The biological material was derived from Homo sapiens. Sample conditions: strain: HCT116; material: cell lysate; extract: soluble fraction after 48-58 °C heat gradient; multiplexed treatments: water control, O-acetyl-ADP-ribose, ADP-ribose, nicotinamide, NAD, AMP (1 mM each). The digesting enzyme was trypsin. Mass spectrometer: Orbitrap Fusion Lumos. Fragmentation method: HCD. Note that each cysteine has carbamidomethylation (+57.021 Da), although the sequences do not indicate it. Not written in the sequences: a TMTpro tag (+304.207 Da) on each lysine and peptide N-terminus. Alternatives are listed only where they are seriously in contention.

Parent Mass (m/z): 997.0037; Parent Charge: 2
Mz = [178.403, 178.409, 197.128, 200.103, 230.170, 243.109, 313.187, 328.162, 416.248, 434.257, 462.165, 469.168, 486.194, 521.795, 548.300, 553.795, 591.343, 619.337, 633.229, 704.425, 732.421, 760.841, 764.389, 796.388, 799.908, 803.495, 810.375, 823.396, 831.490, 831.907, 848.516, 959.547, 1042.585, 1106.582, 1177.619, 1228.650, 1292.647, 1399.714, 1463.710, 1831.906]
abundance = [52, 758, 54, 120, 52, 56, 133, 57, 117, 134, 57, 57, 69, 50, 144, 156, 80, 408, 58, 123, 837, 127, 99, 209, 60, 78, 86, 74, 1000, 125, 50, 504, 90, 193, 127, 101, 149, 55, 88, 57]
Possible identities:
  ENALVQM(+15.99)ADGNQAQLA, confident
Modifications: oxidation on M7
Molecular formula: C76[13C]7H138N22[15N]2O30S
Calculated monoisotopic mass: 1991.9907 Da
Error: +1.1 ppm
Bonds covered: 10 of 15
Termini: one end was not made by the enzyme
Peak assignments:
- 434.257: b1
- 548.300: b2
- 619.337: b3
- 732.421: b4
- 831.490: b5
- 959.547: b6
- 1106.582: b7
- 1177.619: b8
- 1292.647: b9
- 1463.710: b11
- 313.187: y3-H2O
- 1042.585: b7-CH4SO
- 1228.650: b9-CH4SO
- 1399.714: b11-CH4SO
- 591.343: a3
- 704.425: a4
- 803.495: a5
- 200.103: int. QA
- 243.109: int. NQ
- 328.162: int. QAQ
- 462.165: int. QM(+15.99)AD